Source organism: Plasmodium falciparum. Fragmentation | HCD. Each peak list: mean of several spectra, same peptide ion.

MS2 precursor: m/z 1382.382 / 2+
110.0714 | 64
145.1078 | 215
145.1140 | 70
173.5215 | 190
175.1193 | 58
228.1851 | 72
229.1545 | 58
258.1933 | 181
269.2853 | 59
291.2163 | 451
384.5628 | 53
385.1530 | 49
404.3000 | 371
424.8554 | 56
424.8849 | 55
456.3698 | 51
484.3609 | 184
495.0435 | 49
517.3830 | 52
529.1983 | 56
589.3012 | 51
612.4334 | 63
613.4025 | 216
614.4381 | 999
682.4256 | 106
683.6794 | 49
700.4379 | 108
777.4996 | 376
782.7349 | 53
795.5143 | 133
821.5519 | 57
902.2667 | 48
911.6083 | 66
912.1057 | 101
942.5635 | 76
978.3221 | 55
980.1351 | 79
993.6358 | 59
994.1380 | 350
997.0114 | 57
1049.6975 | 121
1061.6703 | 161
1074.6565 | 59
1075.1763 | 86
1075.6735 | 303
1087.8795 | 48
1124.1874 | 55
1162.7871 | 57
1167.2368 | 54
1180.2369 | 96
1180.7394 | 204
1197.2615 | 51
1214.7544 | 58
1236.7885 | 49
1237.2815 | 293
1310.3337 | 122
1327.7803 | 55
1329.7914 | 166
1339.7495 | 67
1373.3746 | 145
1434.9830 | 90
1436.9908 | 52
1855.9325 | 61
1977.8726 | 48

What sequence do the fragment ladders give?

Precursor m/z 1382.382 at 2+ works out to 2762.749 Da neutral mass.

The y series goes from the C-terminus, and its starting value is water plus a proton (19.018):
y1 291.2163: +272.1985 = K(+144.10)
y2 404.3000: +113.0837 = L/I
y3 517.3830: +113.0830 = L/I
y4 614.4381: +97.0551 = P
y5 777.4996: +163.0615 = Y
y6 1049.6975: +272.1979 = K(+144.10)
y7 1162.7871: +113.0896 = L/I
y8 1434.9830: +272.1959 = K(+144.10)
Going from the last y ion to the whole peptide (MH+): 1328.77 = an unassigned stretch

b series, read from the N-terminus, beginning at a proton (1.007):
b1 258.1933: +257.1860 = L/I with the terminal +144.10
b3 484.3609: +226.1676 = maybe L/I + L/I
b4 613.4025: +129.0416 = E
b5 700.4379: +87.0354 = S
b7 942.5635: +242.1256 = perhaps E + L/I (order unknown)
b8 1214.7544: +272.1909 = K(+144.10)
b9 1329.7914: +115.0370 = D

Reading, N- to C-terminus: (itraq4)-L[226.1676]ES[242.1256]K(itraq4)DK(itraq4)LK(itraq4)YPLLK(itraq4) (unresolved stretches are given as masses). Read L as L or I.

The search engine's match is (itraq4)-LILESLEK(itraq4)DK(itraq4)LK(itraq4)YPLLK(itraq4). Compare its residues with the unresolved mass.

Gap 226.1676 -> IL (226.168)
Gap 242.1256 -> LE (242.127)
The peptide's calculated mass is 2762.749 Da.

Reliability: 99%
Peak annotations:
291.2163,y1+
404.3000,y2+
517.3830,y3+
614.4381,y4+
777.4996,y5+
1049.6975,y6+
1162.7871,y7+
1434.9830,y8+
911.6083,y10++
1197.2615,y15++
258.1933,b1+
484.3609,b3+
613.4025,b4+
700.4379,b5+
942.5635,b7+
1214.7544,b8+
1329.7914,b9+
994.1380,b12++
1075.6735,b13++
1124.1874,b14++
1180.7394,b15++
1237.2815,b16++
682.4256,b5-H2O+
795.5143,b6-H2O+
456.3698,a3+
1373.3746,precursor-H2O++
821.5519,internal-K(itraq4)LK(itraq4)Y
145.1078,tag ion
912.1057,y10++ 13C